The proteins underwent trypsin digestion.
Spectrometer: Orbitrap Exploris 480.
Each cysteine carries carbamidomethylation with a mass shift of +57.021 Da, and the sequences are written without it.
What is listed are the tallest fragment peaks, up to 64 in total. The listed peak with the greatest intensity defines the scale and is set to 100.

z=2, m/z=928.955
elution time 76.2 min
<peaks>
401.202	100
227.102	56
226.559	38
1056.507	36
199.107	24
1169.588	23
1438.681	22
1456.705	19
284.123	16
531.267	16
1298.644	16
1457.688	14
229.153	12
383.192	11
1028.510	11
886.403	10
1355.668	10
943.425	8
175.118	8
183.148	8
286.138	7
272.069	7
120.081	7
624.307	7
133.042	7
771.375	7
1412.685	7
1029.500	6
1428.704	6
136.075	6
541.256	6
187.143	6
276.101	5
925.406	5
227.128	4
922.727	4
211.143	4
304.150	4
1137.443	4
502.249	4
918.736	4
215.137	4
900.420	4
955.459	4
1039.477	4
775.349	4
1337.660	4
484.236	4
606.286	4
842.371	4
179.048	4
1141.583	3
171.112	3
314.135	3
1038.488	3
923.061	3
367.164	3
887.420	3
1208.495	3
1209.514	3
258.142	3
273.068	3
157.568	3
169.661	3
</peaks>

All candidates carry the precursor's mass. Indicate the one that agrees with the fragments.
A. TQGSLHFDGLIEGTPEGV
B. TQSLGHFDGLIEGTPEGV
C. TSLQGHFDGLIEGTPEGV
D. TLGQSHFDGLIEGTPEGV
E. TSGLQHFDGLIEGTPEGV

Option: D; peptide: TLGQSHFDGLIEGTPEGV. How many b and y ions does each candidate match? 12 for A, 12 for B, 12 for C, 14 for D and 12 for E.

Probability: 99%
Ions assigned:
120.081  Imm-F
171.112  internal LG
187.143  a2
199.107  internal TP
215.137  b2
227.102  internal PE
284.123  internal PEG
286.138  y3-H2O
304.150  y3
383.192  b4-NH3
401.202  y4
484.236  y5-H2O
502.249  y5
541.256  y6-H2O
624.307  b6
771.375  b7
886.403  b8
925.406  b9-H2O
943.425  b9
1028.510  a10
1038.488  b10-H2O
1039.477  b10-NH3
1056.507  b10
1169.588  b11
1298.644  b12
1355.668  b13
1428.704  a14
1438.681  b14-H2O
1456.705  b14
1457.688  y14